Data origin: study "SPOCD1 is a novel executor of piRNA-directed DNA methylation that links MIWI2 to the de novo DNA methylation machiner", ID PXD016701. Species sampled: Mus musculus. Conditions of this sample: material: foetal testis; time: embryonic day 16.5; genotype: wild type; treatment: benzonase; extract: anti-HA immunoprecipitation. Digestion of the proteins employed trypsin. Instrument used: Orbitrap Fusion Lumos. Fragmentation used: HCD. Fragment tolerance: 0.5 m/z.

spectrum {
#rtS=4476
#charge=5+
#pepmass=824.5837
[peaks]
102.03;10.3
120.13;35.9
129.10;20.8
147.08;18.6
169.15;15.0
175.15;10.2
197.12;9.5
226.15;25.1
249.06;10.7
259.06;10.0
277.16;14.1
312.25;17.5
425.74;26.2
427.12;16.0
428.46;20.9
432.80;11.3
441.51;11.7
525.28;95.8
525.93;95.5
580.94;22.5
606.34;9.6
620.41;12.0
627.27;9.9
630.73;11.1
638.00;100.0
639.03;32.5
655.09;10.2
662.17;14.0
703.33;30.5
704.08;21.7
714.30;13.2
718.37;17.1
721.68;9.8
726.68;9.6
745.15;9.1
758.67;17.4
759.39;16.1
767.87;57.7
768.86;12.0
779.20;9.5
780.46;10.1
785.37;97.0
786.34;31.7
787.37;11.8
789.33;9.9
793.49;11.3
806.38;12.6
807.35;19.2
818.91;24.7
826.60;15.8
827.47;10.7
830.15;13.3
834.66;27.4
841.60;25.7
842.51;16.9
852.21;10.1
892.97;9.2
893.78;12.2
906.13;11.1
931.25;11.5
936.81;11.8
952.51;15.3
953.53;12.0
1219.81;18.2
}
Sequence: GSGEKPASAPVDDTESLHSQGEEEFEMPQPPHGHVLHR (0.99)
Mods: none
Chemical formula: C175H264N52O62S
Calculated monoisotopic mass: 4117.8824 Da
Mass error: -0.1 ppm
Share of listed intensity explained: 46%
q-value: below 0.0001
Measured neutral mass: 4117.882 Da
Stretches of unproven order: G1-A7, P10-D13, T14-E15, S16-E23, P28-Q29, G33-L36
Interpreted peaks: 120.13 is imm(F), 175.15 is y1, 312.25 is y2, 428.46 is y7^2, 525.28 is y9^2, 606.34 is b13^2, 627.27 is b7, 638.00 is y11^2, 703.33 is y12^2, 714.30 is b8, 718.37 is y6, 767.87 is y13^2, 785.37 is b9, 786.34 is b9 M+1, 841.60 is y14^2, 893.78 is y23^3, 906.13 is y15^2, 952.51 is y8, 1219.81 is b24^2